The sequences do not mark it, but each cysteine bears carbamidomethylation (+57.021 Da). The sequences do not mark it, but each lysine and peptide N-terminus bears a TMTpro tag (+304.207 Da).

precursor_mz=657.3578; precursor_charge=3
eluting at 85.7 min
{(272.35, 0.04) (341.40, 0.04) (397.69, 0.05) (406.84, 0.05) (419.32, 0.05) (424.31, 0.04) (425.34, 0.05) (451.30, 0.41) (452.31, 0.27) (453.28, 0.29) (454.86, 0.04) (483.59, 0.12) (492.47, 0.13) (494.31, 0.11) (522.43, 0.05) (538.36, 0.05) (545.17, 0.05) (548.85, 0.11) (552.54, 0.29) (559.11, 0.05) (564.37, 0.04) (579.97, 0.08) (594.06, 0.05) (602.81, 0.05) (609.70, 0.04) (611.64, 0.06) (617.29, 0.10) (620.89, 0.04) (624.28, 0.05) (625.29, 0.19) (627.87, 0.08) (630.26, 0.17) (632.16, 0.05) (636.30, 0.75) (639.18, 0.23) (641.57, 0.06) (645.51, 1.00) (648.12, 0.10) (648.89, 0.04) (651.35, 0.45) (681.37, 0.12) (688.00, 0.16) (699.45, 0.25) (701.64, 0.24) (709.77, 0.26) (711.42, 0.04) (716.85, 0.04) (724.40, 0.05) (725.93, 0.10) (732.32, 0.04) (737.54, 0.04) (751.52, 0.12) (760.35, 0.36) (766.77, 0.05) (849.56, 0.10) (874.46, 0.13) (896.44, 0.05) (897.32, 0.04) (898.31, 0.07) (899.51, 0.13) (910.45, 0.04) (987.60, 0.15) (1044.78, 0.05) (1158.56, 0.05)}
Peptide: GDFSYIGNLM[Oxidation]TK
Estimated probability: 0.99
Other contenders: nothing close
Modifications: oxidation on M10; Error: +2.0 ppm; Matched intensity: 47%; Bond coverage: 8 of 11; Protein: Condensin complex subunit 3 (NCAPG, Q9BPX3); Species: Homo sapiens; Precursor neutral mass: 1969.052 Da
Peak identities: y4^2+ at 406.84, y1 at 451.30, y6^2+ at 492.47, b6^2+ at 494.31, y7^2+ at 548.85, y2 at 552.54, b8^2+ at 579.97, b3 at 624.28, y8^2+ at 630.26, b9^2+ at 636.30, prec-H2O^3+ at 651.35, y3-H2O at 681.37, y3 at 699.45, b10^2+ at 709.77, b4 at 711.42, b11-H2O^2+ at 751.52, b11^2+ at 760.35, b5 at 874.46, b6 at 987.60, b8 at 1158.56

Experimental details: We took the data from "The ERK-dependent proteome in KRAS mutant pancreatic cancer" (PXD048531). Origin (species): Homo sapiens. The sample: material: cultured cells; health: pancreatic ductal adenocarcinoma (KRAS mutant); extract: total peptides (global proteome); multiplexed conditions: SCH772984 1 uM vs vehicle (DMSO), 1 h and 24 h; fraction: 15. Enzymatic digestion was performed using trypsin. The fragmentation method was CID, and the measurements were made on Orbitrap Fusion Lumos. MS2 resolution: low (0.5 m/z tolerance).